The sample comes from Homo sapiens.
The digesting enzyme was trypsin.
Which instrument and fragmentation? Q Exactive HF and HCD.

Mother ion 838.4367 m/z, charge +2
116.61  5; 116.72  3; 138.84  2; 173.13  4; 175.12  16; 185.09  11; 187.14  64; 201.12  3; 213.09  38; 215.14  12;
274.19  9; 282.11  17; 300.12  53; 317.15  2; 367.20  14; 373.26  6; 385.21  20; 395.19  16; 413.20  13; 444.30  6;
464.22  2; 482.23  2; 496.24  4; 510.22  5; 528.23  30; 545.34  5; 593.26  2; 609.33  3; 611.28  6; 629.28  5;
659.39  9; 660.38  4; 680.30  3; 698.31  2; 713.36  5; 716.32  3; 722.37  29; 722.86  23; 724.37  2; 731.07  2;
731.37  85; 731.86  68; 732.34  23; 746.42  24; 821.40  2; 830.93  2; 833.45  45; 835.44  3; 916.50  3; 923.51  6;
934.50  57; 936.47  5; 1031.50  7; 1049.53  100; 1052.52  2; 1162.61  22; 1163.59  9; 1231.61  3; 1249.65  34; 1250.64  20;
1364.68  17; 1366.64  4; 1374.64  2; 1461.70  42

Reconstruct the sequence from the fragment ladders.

Precursor at m/z 838.4367 and 2+, hence neutral mass 1674.859 Da.

y series | from C-terminus | start H2O + H+ (19.018):
y1 175.12: +156.10 = R
y2 274.19: +99.07 = V
y3 373.26: +99.07 = V
y4 444.30: +71.04 = A
y5 545.34: +101.04 = T
y6 659.39: +114.05 = N
y7 746.42: +87.03 = S
y8 833.45: +87.03 = S
y9 934.50: +101.05 = T
y10 1049.53: +115.03 = D
y11 1162.61: +113.08 = L/I
y12 1249.65: +87.04 = S
y13 1364.68: +115.03 = D
The last y ion falls 311.19 short of MH+, which corresponds to residues not identified by this step

What the steps support is <311.19>DSLDTSSNTAVVR; they leave the rest open. L is written for L/I.

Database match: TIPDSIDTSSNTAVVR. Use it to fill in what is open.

TIP accounts for the 311.19 gap (calc. 311.185).
The whole peptide comes to 1674.842 Da, against 1674.859 measured.

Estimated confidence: 99%
Peaks accounted for: {"1049.53": "y10+", "731.37": "y14++", "187.14": "a2+", "934.50": "y9+", "300.12": "int PDS", "833.45": "y8+", "213.09": "int PD", "1249.65": "y12+", "528.23": "int PDSID", "722.37": "y14-H2O++", "746.42": "y7+", "722.86": "y14-NH3++", "1162.61": "y11+", "1364.68": "y13+", "282.11": "int PDS-H2O", "175.12": "y1+", "413.20": "int IPDS", "215.14": "b2+", "185.09": "int PD-CO", "659.39": "y6+", "274.19": "y2+", "373.26": "y3+", "444.30": "y4+", "545.34": "y5+", "173.13": "int SI-CO", "496.24": "b5-H2O+", "916.50": "y9-H2O+", "609.33": "b6-H2O+", "201.12": "int SI"}